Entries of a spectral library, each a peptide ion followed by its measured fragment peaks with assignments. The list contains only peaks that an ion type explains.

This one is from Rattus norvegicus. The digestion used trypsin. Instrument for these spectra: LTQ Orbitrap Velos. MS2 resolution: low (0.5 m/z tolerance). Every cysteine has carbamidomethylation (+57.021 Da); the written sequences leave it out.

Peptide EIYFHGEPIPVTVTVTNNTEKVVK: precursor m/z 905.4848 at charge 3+
473.3	11	y4
616.9	11	y11++
662.3	12	a5
672.4	16	b5-H2O
690.3	23	b5
691.3	10	b5 isotope
747.2	9	b6
783.5	14	b14-H2O++
792.4	11	b14++
815.1	41	y15++
817.5	11	y7
858.3	24	b7-H2O
859.4	9	b7-H2O isotope
876.4	35	b7
877.4	16	b7 isotope
920.2	30	y17++
931.5	22	y8
1013.3	100	y19++
1015.5	12	y9-NH3
1032.6	68	y9
1033.6	27	y9 isotope
1068.5	43	b9-H2O
1069.5	22	b9-H2O isotope
1081.7	74	y20++
1086.4	76	b9
1087.5	35	b9 isotope
1131.6	22	y10
1132.5	13	y10 isotope
1155.2	15	y21++
1226.2	19	b22-H2O++
1232.6	41	y11
1233.6	22	y11 isotope
1275.8	12	b23-H2O++
Chance of being right: 99%